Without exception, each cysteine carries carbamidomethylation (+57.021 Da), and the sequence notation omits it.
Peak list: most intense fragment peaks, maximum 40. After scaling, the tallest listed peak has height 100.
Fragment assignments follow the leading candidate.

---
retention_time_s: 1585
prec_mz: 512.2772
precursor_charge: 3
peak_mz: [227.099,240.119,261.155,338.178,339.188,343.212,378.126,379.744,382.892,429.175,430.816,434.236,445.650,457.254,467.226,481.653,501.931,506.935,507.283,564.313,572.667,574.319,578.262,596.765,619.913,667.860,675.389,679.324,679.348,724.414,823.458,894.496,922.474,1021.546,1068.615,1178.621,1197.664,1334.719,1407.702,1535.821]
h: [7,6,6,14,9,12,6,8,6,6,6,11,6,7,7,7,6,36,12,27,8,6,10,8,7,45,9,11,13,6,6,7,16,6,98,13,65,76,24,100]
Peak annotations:
* 1068.615 = y9
* 1197.664 = y10 +E
* 1334.719 = y11 +H
* 667.860 = y11++
* 724.414 = y12++ +L
* 338.178 = b3 +SLH
* 467.226 = b4 +E
Best hit: SLHEPVDRLELAR
Confidence: 80%
Other possibilities: none found
Neutral mass: 1533.810 Da

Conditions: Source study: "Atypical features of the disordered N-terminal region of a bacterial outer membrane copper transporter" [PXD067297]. Species sampled: Caulobacter vibrioides NA1000. The sample: strain: NA1000; medium: PYE. The enzyme used for digestion was trypsin. Source instrument: timsTOF Pro.